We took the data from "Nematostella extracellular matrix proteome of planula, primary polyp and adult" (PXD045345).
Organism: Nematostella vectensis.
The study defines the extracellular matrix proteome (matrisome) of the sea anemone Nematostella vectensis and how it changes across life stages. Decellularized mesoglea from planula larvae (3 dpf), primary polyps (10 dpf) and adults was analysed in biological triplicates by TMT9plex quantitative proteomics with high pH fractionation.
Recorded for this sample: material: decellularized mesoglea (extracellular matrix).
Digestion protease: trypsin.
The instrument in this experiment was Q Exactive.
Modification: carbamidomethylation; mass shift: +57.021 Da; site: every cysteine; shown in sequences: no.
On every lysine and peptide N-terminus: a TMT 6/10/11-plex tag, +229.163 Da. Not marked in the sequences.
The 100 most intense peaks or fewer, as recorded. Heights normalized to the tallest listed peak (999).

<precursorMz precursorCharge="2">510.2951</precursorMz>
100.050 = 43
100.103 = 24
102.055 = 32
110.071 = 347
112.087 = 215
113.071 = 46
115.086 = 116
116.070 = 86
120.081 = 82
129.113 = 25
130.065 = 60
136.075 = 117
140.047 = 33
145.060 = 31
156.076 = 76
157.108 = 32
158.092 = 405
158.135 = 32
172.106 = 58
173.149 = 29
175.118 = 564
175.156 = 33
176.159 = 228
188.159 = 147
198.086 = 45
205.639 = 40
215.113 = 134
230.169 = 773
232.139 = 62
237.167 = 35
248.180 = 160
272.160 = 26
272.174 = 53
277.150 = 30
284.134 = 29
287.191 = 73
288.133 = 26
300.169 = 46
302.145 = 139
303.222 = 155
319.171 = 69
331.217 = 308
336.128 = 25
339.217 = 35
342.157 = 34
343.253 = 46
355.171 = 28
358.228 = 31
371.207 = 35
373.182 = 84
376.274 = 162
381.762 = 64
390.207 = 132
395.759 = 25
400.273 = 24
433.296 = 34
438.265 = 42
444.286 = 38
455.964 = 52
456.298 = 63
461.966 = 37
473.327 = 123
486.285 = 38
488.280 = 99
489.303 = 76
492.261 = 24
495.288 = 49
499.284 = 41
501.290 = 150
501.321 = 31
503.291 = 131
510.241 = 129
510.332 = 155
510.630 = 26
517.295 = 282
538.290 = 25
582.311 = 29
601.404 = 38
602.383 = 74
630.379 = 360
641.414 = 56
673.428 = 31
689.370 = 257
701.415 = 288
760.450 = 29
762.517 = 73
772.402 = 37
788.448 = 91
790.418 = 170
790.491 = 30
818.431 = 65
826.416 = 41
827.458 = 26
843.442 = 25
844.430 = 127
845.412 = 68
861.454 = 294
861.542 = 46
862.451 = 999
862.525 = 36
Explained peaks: 112.087 -> imm(R-NH3), 129.113 -> imm(R), 157.108 -> y1-H2O, 158.092 -> y1-NH3, 175.118 -> y1, 215.113 -> y2-NH3, 230.169 -> intact tag, 232.139 -> y2, 272.160 -> internal LAS, 302.145 -> y3-NH3, 303.222 -> a1, 319.171 -> y3, 331.217 -> b1, 371.207 -> internal WLA, 373.182 -> y4-NH3, 390.207 -> y4, 489.303 -> a2, 499.284 -> b2-H2O, 501.290 -> precursor-H2O++, 503.291 -> y5, 517.295 -> b2, 602.383 -> a3, 630.379 -> b3, 689.370 -> y6, 701.415 -> b4, 760.450 -> a5, 788.448 -> b5, 827.458 -> b6-H2O
Possible sequences: {"TWLASGR": "firm"}
Mods: only the fixed ones
Chemical formula: C43[13C]4H75N12[15N]O12
Protein match: Uncharacterized protein (NEMVEDRAFT_v1g238107, A7RGM6)
Protein positions: 97-103
Observed mass: 1018.576 Da
Residues whose order the peaks leave open: none